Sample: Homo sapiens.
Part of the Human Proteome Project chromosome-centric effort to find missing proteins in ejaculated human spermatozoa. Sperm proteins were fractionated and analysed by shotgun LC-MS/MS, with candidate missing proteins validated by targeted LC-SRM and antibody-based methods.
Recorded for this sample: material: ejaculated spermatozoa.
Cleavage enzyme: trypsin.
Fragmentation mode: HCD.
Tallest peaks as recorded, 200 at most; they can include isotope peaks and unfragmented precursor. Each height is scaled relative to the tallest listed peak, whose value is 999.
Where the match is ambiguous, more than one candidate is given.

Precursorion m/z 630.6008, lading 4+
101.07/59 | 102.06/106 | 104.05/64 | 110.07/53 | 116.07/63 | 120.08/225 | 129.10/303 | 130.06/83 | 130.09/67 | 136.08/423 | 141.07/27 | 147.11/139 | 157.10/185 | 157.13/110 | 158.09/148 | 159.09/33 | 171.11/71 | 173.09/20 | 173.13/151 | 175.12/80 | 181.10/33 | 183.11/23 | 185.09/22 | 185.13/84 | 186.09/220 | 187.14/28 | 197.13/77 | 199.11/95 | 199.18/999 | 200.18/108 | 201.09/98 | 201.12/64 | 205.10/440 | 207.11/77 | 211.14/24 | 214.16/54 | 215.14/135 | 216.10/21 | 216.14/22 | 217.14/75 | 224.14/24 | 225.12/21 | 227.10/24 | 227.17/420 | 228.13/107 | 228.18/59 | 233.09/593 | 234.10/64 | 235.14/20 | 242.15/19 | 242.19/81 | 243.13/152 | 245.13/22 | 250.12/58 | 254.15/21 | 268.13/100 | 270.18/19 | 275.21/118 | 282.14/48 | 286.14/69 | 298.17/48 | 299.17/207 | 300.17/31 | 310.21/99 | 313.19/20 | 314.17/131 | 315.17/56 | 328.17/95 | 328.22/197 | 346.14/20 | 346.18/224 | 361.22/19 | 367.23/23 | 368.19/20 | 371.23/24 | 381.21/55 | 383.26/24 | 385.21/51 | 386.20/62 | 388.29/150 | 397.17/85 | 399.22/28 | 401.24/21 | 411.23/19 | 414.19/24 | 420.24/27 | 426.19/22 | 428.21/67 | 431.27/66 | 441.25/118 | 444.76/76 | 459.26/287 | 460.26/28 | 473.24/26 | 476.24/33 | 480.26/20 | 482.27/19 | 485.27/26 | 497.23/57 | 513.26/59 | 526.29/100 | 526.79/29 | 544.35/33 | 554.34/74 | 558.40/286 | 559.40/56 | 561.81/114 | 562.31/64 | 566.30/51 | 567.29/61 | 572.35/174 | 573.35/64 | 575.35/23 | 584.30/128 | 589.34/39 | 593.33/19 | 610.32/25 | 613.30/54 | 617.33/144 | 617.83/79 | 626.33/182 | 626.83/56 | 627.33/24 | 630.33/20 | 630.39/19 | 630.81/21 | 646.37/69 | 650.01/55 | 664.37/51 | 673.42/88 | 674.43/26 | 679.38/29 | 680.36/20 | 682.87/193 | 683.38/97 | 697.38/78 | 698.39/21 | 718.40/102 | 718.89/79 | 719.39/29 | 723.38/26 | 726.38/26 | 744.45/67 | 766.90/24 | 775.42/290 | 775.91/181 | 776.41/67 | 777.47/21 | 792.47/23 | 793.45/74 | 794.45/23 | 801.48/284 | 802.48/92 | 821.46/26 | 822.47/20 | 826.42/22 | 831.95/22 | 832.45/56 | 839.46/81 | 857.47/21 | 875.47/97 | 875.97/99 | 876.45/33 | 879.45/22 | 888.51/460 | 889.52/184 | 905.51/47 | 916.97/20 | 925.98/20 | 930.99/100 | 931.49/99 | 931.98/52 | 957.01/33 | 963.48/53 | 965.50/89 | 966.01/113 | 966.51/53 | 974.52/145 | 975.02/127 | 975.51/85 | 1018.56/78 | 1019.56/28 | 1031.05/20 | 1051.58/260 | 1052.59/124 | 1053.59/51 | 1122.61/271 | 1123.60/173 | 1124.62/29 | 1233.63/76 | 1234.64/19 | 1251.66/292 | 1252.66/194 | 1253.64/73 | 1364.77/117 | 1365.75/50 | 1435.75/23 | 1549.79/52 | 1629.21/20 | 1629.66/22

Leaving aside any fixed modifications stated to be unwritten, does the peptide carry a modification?
Yes: deamidation on N19.

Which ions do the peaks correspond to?
m/z 147.11: y1 +K
m/z 275.21: y2 +K
m/z 388.29: y3 +L
m/z 558.40: y5 +GI
m/z 673.42: y6 +N(deam)
m/z 801.48: y8 +GA
m/z 401.24: y8^2
m/z 888.51: y9 +S
m/z 444.76: y9^2
m/z 1051.58: y10 +Y
m/z 526.29: y10^2
m/z 1122.61: y11 +A
m/z 561.81: y11^2
m/z 1251.66: y12 +E
m/z 626.33: y12^2
m/z 682.87: y13^2 +I
m/z 718.40: y14^2 +A
m/z 775.42: y15^2 +N
m/z 831.95: y16^2 +I
m/z 875.47: y17^2 +S
m/z 925.98: y18^2 +T
m/z 974.52: y19^2 +P
m/z 650.01: y19^3
m/z 1031.05: y20^2 +L
m/z 227.17: b2 +II
m/z 328.22: b3 +T
m/z 459.26: b4 +M
m/z 572.35: b5 +L
m/z 857.47: b8 +PTS
m/z 129.10: y1-H2O
m/z 130.09: y1-NH3
m/z 617.33: y12-H2O^2
m/z 766.90: y15-NH3^2
m/z 966.01: y19-NH3^2
m/z 310.21: b3-H2O
m/z 441.25: b4-H2O
m/z 554.34: b5-H2O
m/z 839.46: b8-H2O
m/z 199.18: a2
m/z 431.27: a4
m/z 544.35: a5
m/z 157.13: AI-CO internal
m/z 158.09: NA-CO internal
m/z 171.11: GI internal
m/z 173.09: EA-CO internal
m/z 173.13: SI-CO internal
m/z 181.10: PT-H2O internal
m/z 183.11: SI-H2O internal
m/z 185.13: AI internal
m/z 186.09: NA internal
m/z 187.14: IT-CO internal
m/z 197.13: IT-H2O internal
m/z 199.11: PT internal
m/z 201.09: EA internal
m/z 201.12: SI internal
m/z 205.10: TM-CO internal
m/z 211.14: LP internal
m/z 215.14: IT internal
m/z 216.10: SGA internal
m/z 217.14: ML-CO internal
m/z 225.12: IE-H2O internal
m/z 228.13: IN internal
m/z 233.09: TM internal
m/z 242.19: LK internal
m/z 243.13: IE internal
m/z 245.13: ML internal
m/z 268.13: PTS-H2O internal
m/z 286.14: PTS internal
m/z 299.17: INA internal
m/z 314.17: AIE internal
m/z 315.17: SIN internal
m/z 328.17: ITM-H2O internal
m/z 346.18: ITM internal
m/z 385.21: AIEA internal
m/z 386.20: SINA internal
m/z 399.22: LPTS internal
m/z 428.21: NAIE internal
m/z 513.26: PTSIN internal
m/z 584.30: PTSINA internal
m/z 102.06: imm(E)
m/z 104.05: imm(M)
m/z 136.08: imm(Y)
m/z 200.18: a2 isotope
m/z 228.18: b2 isotope
m/z 234.10: TM internal isotope
m/z 300.17: INA internal isotope
m/z 460.26: b4 isotope
m/z 526.79: y10^2 isotope
m/z 559.40: y5 isotope
m/z 562.31: y11^2 isotope
m/z 573.35: b5 isotope
m/z 617.83: y12-H2O^2 isotope
m/z 626.83: y12^2 isotope
m/z 627.33: y12^2 2nd isotope
m/z 674.43: y6 isotope
m/z 683.38: y13^2 isotope
m/z 775.91: y15^2 isotope
m/z 776.41: y15^2 2nd isotope
m/z 802.48: y8 isotope
m/z 875.97: y17^2 isotope
m/z 889.52: y9 isotope
m/z 966.51: y19-NH3^2 isotope
m/z 975.02: y19^2 isotope
m/z 1052.59: y10 isotope
m/z 1053.59: y10 2nd isotope
m/z 1252.66: y12 isotope

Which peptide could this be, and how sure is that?
IITMLPTSINAIEAYSGAN(deam)GILKK
Conf.: 0.99
Other possibilities: -

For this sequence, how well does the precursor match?
The theoretical value, m/z 630.6002, yields a relative error of +1.0 ppm.